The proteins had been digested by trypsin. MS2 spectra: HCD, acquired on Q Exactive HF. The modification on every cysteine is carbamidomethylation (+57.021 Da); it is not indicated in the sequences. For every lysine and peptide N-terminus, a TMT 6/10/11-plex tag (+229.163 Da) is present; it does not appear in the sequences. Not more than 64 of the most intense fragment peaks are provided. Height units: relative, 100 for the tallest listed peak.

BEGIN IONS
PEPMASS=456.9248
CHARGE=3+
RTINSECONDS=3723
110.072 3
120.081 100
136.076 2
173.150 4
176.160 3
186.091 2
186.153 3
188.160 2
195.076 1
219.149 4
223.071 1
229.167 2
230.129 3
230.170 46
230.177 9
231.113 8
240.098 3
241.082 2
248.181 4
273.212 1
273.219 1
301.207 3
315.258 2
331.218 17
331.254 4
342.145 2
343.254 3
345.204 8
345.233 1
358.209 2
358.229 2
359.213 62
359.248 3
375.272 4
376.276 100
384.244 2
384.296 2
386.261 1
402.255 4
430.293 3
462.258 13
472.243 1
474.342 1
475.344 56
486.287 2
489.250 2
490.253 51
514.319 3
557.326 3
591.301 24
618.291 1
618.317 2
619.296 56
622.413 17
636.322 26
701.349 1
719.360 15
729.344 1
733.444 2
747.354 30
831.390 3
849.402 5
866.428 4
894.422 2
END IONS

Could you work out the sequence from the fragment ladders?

With m/z 456.9248 and charge 3+, the precursor has a neutral mass of 1367.753 Da.

For the y series, read from the C-terminus and start from water plus a proton (19.018):
y1 376.276: +357.258 = K(+229.16)
y2 475.344: +99.068 = V
y3 622.413: +147.069 = F
From the final y ion to the whole peptide (MH+): 746.35 = a gap (residues unknown)

Here is the b series, read from the N-terminus and starting from a proton (1.007):
b1 359.213: +358.206 = E with the terminal +229.16
b2 490.253: +131.040 = M
b3 619.296: +129.043 = E
b4 747.354: +128.058 = Q
b5 894.422: +147.068 = F
(MH+ - H2O) less the final b ion: 456.33 = tentatively K(+229.16) + V, order unknown

The peptide EMEQFVK is the match, with a theoretical mass of 1367.752 Da.

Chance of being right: 99%
Peak annotations: 120.081 (imm. F) | 230.170 (cleaved tag) | 331.218 (a1) | 359.213 (b1) | 359.248 (y1-NH3) | 376.276 (y1) | 462.258 (a2) | 472.243 (b2-H2O) | 475.344 (y2) | 490.253 (b2) | 591.301 (a3) | 619.296 (b3) | 622.413 (y3) | 719.360 (a4) | 729.344 (b4-H2O) | 733.444 (y4-NH3) | 747.354 (b4) | 866.428 (a5) | 894.422 (b5)